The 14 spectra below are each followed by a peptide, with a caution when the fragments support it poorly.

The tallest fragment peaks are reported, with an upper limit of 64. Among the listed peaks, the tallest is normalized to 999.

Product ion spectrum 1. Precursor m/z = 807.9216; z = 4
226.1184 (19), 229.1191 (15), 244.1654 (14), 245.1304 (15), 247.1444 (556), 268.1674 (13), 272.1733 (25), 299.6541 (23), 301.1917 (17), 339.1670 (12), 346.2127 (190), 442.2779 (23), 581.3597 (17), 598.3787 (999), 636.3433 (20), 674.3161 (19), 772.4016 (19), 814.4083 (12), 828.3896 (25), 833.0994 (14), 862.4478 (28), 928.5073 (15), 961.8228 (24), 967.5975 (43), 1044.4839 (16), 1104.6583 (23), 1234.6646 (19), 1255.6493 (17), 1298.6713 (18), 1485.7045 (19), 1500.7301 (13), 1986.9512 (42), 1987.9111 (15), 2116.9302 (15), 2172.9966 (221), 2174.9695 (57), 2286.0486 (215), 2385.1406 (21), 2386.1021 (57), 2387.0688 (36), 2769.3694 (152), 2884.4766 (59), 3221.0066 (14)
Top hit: VFVLGESGIEDELRAENVPFVGGTDPGLRR
Confidence: 60%
Not ruled out: something else - 40%
Explained peaks:
internal PF 245.1304
b2 247.1444
internal PGL 268.1674
b3 346.2127
y5 598.3787
y12++ 636.3433
y23+++ 833.0994
y27+++ 961.8228

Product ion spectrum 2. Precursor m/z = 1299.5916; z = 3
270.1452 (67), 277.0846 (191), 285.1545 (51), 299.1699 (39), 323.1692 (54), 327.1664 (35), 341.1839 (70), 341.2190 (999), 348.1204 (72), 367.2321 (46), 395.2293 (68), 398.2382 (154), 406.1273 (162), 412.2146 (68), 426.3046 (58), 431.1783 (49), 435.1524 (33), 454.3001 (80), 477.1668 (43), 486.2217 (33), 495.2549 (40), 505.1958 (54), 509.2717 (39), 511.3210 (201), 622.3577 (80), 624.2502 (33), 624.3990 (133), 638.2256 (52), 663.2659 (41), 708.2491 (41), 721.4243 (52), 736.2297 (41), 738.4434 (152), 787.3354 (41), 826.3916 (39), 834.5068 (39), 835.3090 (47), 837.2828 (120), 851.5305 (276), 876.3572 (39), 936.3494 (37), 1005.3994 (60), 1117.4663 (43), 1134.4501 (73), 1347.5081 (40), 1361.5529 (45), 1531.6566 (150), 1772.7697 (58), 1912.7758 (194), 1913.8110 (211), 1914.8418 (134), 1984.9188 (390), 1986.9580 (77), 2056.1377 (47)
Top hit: LVQIGLNIEEDDSKTEEAPATAATTTETGDSAM(+15.99)EEVD
Confidence: 60%
Not ruled out: something else - 40%
Explained peaks:
internal PAT 270.1452
internal GLN 285.1545
internal QIG 299.1699
b3 341.2190
internal AM(+15.99)E 348.1204
internal VQIG 398.2382
internal M(+15.99)EE 406.1273
internal PATAA 412.2146
a4 426.3046
internal SAM(+15.99)E 435.1524
b4 454.3001
internal M(+15.99)EEV 505.1958
b5 511.3210
b6 624.3990
y5 638.2256
b7-NH3 721.4243
b7 738.4434
b8-NH3 834.5068
b8 851.5305
y10-CH4SO 1005.3994
y19 1912.7758

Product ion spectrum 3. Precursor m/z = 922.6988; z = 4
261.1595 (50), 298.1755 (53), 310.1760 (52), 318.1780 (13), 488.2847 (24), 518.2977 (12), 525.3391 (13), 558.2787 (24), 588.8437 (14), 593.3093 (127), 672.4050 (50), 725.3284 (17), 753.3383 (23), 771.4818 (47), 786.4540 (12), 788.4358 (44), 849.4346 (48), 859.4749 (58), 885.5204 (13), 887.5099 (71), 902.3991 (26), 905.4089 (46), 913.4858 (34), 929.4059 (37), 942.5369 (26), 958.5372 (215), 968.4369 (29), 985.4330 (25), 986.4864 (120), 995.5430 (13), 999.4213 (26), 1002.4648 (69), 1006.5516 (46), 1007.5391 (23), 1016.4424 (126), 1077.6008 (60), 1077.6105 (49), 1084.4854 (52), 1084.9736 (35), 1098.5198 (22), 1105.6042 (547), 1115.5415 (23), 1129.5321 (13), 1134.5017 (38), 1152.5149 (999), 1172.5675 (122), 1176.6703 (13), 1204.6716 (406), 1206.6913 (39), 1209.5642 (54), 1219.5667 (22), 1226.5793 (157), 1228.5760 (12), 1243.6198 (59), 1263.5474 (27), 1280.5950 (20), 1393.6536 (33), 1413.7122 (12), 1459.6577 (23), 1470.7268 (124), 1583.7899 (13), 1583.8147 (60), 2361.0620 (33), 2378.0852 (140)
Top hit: unassigned

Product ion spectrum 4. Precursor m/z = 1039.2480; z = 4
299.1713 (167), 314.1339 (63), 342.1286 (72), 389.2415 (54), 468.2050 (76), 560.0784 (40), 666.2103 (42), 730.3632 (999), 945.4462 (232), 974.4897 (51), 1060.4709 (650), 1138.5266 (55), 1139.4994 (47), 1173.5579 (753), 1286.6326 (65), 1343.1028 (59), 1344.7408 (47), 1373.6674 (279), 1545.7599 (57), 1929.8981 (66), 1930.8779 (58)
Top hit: ALNPPKTDDADSSSTQSGLEPLPESATASILDSQPEDLEK
Confidence: 90%
Not ruled out: -
Explained peaks:
b3 299.1713
internal PES 314.1339
internal PED 342.1286
y3 389.2415
y6 730.3632
y8 945.4462
y9 1060.4709
b11 1138.5266
y10 1173.5579
y11 1286.6326
y12 1373.6674
y14 1545.7599
y18 1929.8981
b38-H2O++ 1930.8779

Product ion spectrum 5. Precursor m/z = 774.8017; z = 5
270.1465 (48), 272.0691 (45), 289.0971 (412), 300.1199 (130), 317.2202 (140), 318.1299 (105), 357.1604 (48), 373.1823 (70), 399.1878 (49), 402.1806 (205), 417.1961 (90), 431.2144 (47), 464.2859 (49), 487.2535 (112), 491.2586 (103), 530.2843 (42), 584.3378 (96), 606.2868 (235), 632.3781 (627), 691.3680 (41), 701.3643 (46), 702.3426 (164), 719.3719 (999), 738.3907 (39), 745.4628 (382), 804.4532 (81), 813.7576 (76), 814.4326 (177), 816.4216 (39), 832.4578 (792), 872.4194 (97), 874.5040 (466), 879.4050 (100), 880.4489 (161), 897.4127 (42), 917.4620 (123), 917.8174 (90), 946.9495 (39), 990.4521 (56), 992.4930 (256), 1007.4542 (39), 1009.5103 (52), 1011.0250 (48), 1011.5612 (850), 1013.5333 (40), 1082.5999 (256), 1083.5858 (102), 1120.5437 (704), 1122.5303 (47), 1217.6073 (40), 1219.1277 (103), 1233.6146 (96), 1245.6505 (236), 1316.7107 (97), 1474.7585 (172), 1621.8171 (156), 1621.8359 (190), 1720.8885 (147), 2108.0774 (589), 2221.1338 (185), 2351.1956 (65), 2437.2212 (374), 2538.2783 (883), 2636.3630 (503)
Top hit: FTNKDIIC(+57.02)QIVTSEISGDKVFSAAYAHELPAFGIK
Confidence: 99%
Not ruled out: -
Explained peaks:
internal C(+57.02)Q 289.0971
internal TSE-H2O 300.1199
y3 317.2202
internal TSE 318.1299
internal IC(+57.02)Q 402.1806
internal VTSE 417.1961
internal TSEI 431.2144
y4 464.2859
b4 491.2586
b5 606.2868
y6 632.3781
b6-H2O 701.3643
b6-NH3 702.3426
b6 719.3719
y7 745.4628
b7-H2O 814.4326
b14-H2O++ 816.4216
b7 832.4578
y8 874.5040
b8 992.4930
y19++ 1011.0250
y9 1011.5612
y28+++ 1013.5333
y10 1082.5999
b9 1120.5437
y23++ 1219.1277
b10 1233.6146
y11 1245.6505
y12 1316.7107
y14 1474.7585
y15 1621.8359
y16 1720.8885
y20 2108.0774
y21 2221.1338
y23 2437.2212
y24 2538.2783

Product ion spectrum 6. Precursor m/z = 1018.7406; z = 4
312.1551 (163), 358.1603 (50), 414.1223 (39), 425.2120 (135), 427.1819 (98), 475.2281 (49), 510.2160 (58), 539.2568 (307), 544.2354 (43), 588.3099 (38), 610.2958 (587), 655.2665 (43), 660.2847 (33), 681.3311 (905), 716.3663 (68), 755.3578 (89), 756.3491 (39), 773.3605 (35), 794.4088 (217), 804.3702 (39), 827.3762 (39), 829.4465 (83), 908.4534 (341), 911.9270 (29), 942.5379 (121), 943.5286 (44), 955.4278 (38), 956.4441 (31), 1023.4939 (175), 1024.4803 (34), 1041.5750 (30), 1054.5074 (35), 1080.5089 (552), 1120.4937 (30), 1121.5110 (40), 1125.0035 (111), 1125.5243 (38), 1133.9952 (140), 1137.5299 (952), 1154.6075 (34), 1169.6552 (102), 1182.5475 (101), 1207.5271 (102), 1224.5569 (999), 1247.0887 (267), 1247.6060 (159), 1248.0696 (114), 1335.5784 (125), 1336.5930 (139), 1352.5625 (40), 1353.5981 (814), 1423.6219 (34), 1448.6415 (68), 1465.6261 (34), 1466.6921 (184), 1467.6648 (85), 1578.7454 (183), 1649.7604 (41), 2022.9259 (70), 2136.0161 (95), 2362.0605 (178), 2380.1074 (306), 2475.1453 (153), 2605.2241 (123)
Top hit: EDISTNLAALEDLHHEFDTDLLLIESGGDNLAANYSR
Confidence: 99%
Not ruled out: -
Explained peaks:
b3 358.1603
y3 425.2120
b4-H2O 427.1819
y4 539.2568
y5 610.2958
b6 660.2847
y6 681.3311
b7-H2O 755.3578
b20+++ 756.3491
b7 773.3605
y7 794.4088
b8-NH3 827.3762
y8 908.4534
y9 1023.4939
y10 1080.5089
y11-NH3 1120.4937
b20-H2O++ 1125.0035
b20++ 1133.9952
y11 1137.5299
y12-NH3 1207.5271
y12 1224.5569
b22++ 1247.0887
y13-H2O 1335.5784
y13-NH3 1336.5930
y13 1353.5981
y14 1466.6921
b21-H2O 2362.0605
b21 2380.1074
b22-H2O 2475.1453

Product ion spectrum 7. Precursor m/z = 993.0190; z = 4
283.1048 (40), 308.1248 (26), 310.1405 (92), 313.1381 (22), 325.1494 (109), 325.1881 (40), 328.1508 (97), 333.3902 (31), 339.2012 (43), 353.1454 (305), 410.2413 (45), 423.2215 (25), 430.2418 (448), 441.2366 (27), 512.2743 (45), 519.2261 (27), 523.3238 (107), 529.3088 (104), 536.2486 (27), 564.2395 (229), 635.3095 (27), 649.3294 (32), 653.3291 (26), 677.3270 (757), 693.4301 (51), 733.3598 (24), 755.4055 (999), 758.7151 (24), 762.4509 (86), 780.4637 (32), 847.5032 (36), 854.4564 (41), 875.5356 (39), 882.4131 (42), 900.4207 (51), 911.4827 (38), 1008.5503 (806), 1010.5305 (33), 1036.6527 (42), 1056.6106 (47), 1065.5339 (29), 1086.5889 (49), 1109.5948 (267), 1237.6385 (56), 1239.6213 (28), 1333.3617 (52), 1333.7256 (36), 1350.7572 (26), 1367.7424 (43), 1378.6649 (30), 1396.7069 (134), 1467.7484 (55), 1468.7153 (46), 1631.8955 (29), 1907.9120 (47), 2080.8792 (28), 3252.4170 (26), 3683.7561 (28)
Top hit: (-17.03)-QPGSPNIPIQAIGLSLYESLPETLAGTETPGVPEVPGTR
Confidence: 90%
Not ruled out: -
Explained peaks:
internal PET-H2O 310.1405
a4 325.1494
internal PNI 325.1881
internal PET 328.1508
internal PIQ 339.2012
b4 353.1454
internal PIQA 410.2413
internal PEVP 423.2215
y4 430.2418
internal LPET 441.2366
y5-NH3 512.2743
internal PIQAI 523.3238
y5 529.3088
a6 536.2486
b6 564.2395
a7 649.3294
b7 677.3270
y7 755.4055
y9 911.4827
y10 1008.5503
y11 1109.5948
b13-NH3 1239.6213
y14 1396.7069
y15 1467.7484

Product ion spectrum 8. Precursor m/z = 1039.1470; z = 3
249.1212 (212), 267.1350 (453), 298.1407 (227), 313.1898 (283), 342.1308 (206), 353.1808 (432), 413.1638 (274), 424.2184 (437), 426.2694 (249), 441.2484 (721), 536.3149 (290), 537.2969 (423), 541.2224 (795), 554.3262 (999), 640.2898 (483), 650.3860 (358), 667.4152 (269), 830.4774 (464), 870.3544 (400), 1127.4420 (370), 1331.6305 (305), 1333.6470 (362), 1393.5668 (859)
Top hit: QIQAILYSTEEGFEIPAEDQVDDQETF
Confidence: 90%
Not ruled out: -
Explained peaks:
y2-H2O 249.1212
y2 267.1350
internal PAE 298.1407
internal IQA 313.1898
b3-NH3 353.1808
internal PAED 413.1638
b4-NH3 424.2184
internal IQAI 426.2694
b4 441.2484
b5-H2O 536.3149
b5-NH3 537.2969
internal PAEDQ 541.2224
b5 554.3262
internal PAEDQV 640.2898
b6-NH3 650.3860
b6 667.4152
b7 830.4774
b12 1333.6470
y12 1393.5668

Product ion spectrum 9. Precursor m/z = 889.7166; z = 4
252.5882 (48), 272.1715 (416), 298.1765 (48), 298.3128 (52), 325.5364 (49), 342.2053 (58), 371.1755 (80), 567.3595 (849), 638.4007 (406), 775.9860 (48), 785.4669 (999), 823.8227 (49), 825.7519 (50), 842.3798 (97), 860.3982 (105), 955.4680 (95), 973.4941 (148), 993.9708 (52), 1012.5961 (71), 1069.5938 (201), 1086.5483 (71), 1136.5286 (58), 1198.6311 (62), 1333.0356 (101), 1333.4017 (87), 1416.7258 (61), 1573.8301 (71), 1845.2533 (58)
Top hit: ATSAETADLLLLDVC(+57.02)PLSLGVAM(+15.99)EGNIFAPVVPR
Confidence: 90%
Not ruled out: -
Explained peaks:
y2 272.1715
internal PLS 298.1765
internal C(+57.02)PL 371.1755
y5 567.3595
y6 638.4007
y7 785.4669
b9-H2O 842.3798
b9 860.3982
b10-H2O 955.4680
b10 973.4941
y9 1012.5961
y13 1416.7258

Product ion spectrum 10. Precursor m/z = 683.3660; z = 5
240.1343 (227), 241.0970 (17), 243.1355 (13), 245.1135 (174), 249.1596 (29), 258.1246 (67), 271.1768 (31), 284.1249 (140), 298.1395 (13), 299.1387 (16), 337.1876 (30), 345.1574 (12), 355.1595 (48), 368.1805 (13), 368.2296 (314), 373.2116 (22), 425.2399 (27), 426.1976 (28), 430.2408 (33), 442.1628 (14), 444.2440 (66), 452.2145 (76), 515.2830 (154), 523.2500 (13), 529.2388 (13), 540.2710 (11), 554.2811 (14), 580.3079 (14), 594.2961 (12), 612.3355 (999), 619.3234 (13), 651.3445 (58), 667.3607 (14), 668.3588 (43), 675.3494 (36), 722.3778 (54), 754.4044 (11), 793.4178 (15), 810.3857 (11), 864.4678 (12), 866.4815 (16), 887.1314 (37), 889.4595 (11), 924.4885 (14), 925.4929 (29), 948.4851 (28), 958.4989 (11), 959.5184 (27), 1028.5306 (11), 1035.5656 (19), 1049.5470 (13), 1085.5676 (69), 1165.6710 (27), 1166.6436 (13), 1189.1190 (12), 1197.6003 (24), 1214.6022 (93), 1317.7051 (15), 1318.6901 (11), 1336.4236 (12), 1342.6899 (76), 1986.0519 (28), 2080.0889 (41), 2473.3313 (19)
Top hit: WASTTKPEALEKPVLDELAKPAPADAAPAAKPE
Confidence: 90%
Not ruled out: -
Explained peaks:
internal APA 240.1343
internal LE 243.1355
y2 245.1135
b2 258.1246
internal AAK 271.1768
internal PAD 284.1249
internal PEA 298.1395
internal PAPA 337.1876
b3 345.1574
internal APAD 355.1595
internal AKPA 368.2296
y3 373.2116
internal PVLD 425.2399
internal PADAA 426.1976
y4 444.2440
internal PAPAD 452.2145
y5 515.2830
internal PAPADA 523.2500
b5-H2O 529.2388
internal PVLDE 554.2811
y13-H2O++ 594.2961
y6 612.3355
y14++ 667.3607
internal PEALEK 668.3588
b6 675.3494
y8 754.4044
b25+++ 887.1314
b17++ 948.4851
b10 1085.5676
b11-NH3 1197.6003
b11 1214.6022
b12 1342.6899
b19 2080.0889
b23 2473.3313

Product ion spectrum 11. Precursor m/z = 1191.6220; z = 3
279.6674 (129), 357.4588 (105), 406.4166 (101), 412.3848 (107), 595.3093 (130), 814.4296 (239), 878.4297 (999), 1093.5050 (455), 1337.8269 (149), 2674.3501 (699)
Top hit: ETLSSGQQTQVNLASGLIAGLAAAVVSQPADTM(+15.99)LSK
Confidence: 60%
Not ruled out: something else - 40%
Explained peaks:
y5 595.3093
y8-CH4SO 814.4296
y8 878.4297
y10 1093.5050

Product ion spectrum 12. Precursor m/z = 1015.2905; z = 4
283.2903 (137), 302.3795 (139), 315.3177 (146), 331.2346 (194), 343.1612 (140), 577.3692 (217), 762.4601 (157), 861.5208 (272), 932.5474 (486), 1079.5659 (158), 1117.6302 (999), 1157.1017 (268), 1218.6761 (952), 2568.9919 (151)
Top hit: LSTAEIEAALLEHHSIAEAAVVGVADELTGQAVNAFVALK
Confidence: 60%
Not ruled out: something else - 40%
Explained peaks:
y3 331.2346
internal AEAA 343.1612
y5 577.3692
y7 762.4601
y8 861.5208
y9 932.5474
y11 1117.6302
b23++ 1157.1017
y12 1218.6761

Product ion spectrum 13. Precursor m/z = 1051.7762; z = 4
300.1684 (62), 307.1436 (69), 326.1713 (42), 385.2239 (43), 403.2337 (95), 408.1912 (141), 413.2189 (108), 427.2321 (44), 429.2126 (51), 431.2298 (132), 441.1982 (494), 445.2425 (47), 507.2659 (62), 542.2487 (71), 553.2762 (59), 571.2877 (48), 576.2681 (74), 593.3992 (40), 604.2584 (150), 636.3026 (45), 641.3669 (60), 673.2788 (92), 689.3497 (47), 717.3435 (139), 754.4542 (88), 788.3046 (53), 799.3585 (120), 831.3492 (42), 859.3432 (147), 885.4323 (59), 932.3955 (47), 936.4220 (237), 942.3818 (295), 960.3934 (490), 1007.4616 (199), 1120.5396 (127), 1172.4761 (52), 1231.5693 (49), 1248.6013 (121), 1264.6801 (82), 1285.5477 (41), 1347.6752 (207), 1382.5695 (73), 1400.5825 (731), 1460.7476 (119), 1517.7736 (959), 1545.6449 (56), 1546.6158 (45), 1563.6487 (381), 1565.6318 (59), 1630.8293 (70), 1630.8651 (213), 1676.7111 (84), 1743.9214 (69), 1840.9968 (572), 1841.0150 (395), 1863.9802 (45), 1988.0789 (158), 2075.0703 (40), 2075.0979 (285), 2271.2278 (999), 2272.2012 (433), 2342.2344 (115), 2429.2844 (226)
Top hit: WLEDEDATPDLDYLVSAPVSFPLIGLVQLAHYEVTC(+57.02)K
Confidence: 99%
Not ruled out: -
Explained peaks:
b2 300.1684
y2 307.1436
internal PDL 326.1713
y3 408.1912
b3 429.2126
internal PVSF 431.2298
internal PDLD 441.1982
internal SFPL 445.2425
y4 507.2659
internal PLIGLV 593.3992
internal PDLDY 604.2584
y5 636.3026
internal PVSFPL 641.3669
b5 673.2788
internal PDLDYL 717.3435
b6 788.3046
y6 799.3585
a7 831.3492
b7 859.3432
a8 932.3955
y7 936.4220
b8-H2O 942.3818
b8 960.3934
y8 1007.4616
y9 1120.5396
b10 1172.4761
y10-NH3 1231.5693
y10 1248.6013
y23++ 1264.6801
b11 1285.5477
y11 1347.6752
b12-H2O 1382.5695
b12 1400.5825
y12 1460.7476
y13 1517.7736
b13-H2O 1545.6449
b13 1563.6487
y14 1630.8651
b14 1676.7111
y15 1743.9214
y16 1840.9968
y17 1988.0789
y18 2075.0979
y20 2271.2278
y21 2342.2344
y22 2429.2844

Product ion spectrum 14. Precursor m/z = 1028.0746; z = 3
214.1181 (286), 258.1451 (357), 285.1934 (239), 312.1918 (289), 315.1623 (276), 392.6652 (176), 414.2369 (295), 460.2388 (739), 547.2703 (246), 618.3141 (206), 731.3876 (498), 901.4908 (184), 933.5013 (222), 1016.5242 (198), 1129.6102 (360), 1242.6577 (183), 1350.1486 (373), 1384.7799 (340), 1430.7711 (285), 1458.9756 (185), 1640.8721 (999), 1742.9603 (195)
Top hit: none found

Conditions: Derived from Verticillium dahliae JR2. The enzyme used for digestion was trypsin. Mass spectrometer used: Q Exactive HF. Fragments with a clear isotope pattern were recalculated as singly charged ions.